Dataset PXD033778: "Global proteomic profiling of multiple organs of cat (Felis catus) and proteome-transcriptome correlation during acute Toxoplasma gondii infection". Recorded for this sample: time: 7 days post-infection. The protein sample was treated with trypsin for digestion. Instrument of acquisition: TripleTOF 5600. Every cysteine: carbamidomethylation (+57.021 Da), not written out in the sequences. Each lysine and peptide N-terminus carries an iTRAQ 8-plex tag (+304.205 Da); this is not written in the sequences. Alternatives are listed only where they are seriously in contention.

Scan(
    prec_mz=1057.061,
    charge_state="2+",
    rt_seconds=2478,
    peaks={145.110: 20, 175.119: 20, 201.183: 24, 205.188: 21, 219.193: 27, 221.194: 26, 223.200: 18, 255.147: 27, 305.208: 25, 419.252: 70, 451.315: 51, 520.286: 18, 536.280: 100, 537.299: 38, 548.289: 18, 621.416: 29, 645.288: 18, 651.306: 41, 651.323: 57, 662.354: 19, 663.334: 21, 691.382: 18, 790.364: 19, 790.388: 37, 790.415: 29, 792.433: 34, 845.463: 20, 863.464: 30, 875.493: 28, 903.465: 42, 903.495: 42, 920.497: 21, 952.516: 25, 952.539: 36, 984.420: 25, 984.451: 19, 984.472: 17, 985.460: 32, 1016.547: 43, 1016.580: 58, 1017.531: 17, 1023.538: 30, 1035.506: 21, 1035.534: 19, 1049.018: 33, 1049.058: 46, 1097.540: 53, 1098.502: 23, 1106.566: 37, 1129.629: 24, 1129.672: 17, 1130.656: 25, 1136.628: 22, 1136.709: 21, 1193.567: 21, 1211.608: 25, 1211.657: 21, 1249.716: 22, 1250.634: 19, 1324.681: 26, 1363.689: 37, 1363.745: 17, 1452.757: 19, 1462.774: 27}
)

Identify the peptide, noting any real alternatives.
NENQLIIFADDTYPR
Probability: 0.99

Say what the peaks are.
175.119 y1 | 536.280 y4 | 651.306 y5 | 984.451 y8 | 1097.540 y9 | 419.252 b1 | 548.289 b2 | 662.354 b3 | 790.388 b4 | 903.495 b5 | 1016.580 b6 | 1129.672 b7 | 1462.774 b10 | 255.147 y2-NH3 | 1193.567 y10-NH3 | 875.493 a5